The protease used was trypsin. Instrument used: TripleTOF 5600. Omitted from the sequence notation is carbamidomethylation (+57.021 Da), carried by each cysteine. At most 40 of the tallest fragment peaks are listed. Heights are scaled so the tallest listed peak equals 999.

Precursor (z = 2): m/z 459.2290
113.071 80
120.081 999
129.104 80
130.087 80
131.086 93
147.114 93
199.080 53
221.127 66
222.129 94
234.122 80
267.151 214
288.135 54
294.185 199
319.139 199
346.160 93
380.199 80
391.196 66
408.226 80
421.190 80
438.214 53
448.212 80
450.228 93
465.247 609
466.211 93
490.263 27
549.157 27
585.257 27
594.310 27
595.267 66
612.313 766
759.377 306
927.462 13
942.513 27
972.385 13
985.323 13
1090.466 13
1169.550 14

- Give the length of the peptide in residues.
  It has 8 residues.

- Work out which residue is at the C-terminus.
  K, lysine.

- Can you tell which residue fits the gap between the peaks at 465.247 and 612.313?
  A residue mass of 147.068, that of phenylalanine (F), matches the observed gap of 147.066.

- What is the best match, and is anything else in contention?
  GTFFGNFK (0.99)

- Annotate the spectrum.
  120.081 [immonium F]; 129.104 [y1-H2O]; 130.087 [y1-NH3]; 147.114 [y1]; 288.135 [b3-H2O]; 294.185 [y2]; 319.139 [int(FGN)]; 380.199 [y6 2+]; 391.196 [y3-NH3]; 408.226 [y3]; 448.212 [y4-NH3]; 450.228 [precursor-H2O 2+]; 465.247 [y4]; 466.211 [int(FFGN)]; 612.313 [y5]; 759.377 [y6]